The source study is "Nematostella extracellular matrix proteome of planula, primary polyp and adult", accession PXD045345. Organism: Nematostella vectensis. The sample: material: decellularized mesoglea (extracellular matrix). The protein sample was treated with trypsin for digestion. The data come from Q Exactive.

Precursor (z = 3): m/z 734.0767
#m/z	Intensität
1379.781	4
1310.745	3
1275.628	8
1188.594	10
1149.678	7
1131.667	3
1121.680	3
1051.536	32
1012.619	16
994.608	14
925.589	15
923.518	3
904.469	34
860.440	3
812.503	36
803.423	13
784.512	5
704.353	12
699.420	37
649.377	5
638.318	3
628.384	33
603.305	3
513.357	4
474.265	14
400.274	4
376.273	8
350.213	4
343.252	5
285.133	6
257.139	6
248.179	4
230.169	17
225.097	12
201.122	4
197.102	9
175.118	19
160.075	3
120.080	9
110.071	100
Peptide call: (tmt)-IGIDALLSHFTVTEGIER (99%)
Mods: a TMT 6/10/11-plex tag on the N-terminus
Calculated mass: 2199.2102 Da
Precursor mass error: -0.9 ppm
Share of listed intensity explained: 94%
Bonds covered: 15 of 17
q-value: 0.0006
Protein: Death domain-containing protein (NEMVEDRAFT_v1g237924, A7RFT1)
Fragment ions: y1 175.118 | y4 474.265 | y5 603.305 | y6 704.353 | y7 803.423 | y8 904.469 | y9 1051.536 | y10 1188.594 | y11 1275.628 | y11++ 638.318 | b1 343.252 | b2 400.274 | b3 513.357 | b4 628.384 | b5 699.420 | b6 812.503 | b7 925.589 | b8 1012.619 | b9 1149.678 | b8-H2O 994.608 | b9-H2O 1131.667 | b11-H2O 1379.781 | a6 784.512 | a9 1121.680 | internal-SH-CO 197.102 | internal-LS 201.122 | internal-SH 225.097 | internal-HF-CO 257.139 | internal-HF 285.133 | H immonium 110.071 | F immonium 120.080 | intact tag 230.169